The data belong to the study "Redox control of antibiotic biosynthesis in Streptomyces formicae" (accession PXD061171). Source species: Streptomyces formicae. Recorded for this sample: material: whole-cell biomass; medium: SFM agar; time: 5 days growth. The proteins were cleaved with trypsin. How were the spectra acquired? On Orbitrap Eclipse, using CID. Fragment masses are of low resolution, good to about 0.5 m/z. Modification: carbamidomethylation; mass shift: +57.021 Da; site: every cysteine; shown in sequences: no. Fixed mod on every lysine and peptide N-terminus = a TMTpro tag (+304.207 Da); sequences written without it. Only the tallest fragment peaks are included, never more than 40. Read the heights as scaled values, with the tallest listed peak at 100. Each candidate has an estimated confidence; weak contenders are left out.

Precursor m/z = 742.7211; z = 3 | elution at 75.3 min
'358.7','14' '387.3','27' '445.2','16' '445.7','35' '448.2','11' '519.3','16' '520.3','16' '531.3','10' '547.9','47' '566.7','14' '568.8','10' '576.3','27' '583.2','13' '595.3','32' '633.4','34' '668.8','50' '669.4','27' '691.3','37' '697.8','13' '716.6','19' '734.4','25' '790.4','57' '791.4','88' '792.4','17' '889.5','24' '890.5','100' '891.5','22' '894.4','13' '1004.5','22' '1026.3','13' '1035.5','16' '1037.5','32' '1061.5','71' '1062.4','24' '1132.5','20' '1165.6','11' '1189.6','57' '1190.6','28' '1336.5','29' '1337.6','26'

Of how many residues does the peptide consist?
18 residues.

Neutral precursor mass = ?
The neutral mass is 2225.141 Da, from (m/z − 1.00728) × 3.

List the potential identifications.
{"TNLTGVFGAGDVVDHTYR": "99%"}

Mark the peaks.
445.2 y_7²⁺; 519.3 b_7²⁺; 531.3 y_9²⁺; 547.9 b_8²⁺; 566.7 y_10²⁺; 576.3 y_4; 583.2 b_9²⁺; 595.3 y_11²⁺; 633.4 b_3; 668.8 y_12²⁺; 691.3 y_5; 734.4 b_4; 790.4 y_6; 791.4 b_5; 792.4 b_5 13C; 889.5 y_7; 890.5 b_6; 891.5 b_6 13C; 894.4 b_15²⁺; 1004.5 y_8; 1037.5 b_7; 1061.5 y_9; 1062.4 y_9 13C; 1132.5 y_10; 1165.6 b_9; 1189.6 y_11; 1190.6 y_11 13C; 1336.5 y_12

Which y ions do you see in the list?
y4, y5, y6, y7, y8, y9, y10, y11 and y12.

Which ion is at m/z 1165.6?
Peak m/z 1165.6 -> b_9: the first 9 residues (TNLTGVFGA), charge 1+.